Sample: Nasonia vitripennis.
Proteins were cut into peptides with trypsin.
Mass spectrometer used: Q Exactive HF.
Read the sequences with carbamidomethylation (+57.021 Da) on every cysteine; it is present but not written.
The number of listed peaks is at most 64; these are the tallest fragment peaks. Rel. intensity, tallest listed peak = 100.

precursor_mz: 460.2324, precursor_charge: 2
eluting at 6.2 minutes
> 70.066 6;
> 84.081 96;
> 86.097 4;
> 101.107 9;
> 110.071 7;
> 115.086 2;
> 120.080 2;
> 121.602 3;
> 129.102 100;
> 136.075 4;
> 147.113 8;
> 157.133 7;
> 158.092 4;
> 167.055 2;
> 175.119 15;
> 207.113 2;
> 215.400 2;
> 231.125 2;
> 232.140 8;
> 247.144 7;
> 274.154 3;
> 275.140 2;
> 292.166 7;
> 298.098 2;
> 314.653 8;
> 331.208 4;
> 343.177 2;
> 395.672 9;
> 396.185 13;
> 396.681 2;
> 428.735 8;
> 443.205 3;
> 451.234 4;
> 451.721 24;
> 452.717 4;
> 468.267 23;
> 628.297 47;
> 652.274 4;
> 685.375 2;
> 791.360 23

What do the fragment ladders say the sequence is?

Precursor m/z 460.2324, charge 2+, neutral mass 918.450 Da.

y series, C-terminal end first, starting from the mass of water plus a proton (19.018):
y1 175.119: +156.101 = R
y2 232.140: +57.021 = G
y3 331.208: +99.068 = V
y4 468.267: +137.059 = H
y5 628.297: +160.030 = C(+57.02)
y6 791.360: +163.063 = Y
Between the last y ion and the whole peptide (MH+): 128.10 = K

The assignment is KYCHVGR, and calculation gives its mass as 918.449 Da.

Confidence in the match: very high
Ions assigned:
84.08,imm(K-NH3)
101.11,a1
110.07,imm(H)
136.08,imm(Y)
158.09,y1-NH3
175.12,y1
232.14,y2
274.15,b2-H2O
275.14,b2-NH3
292.17,b2
298.10,internal-CH
314.65,y5++
331.21,y3
396.19,y6++
451.72,parent-NH3++
468.27,y4
628.30,y5
791.36,y6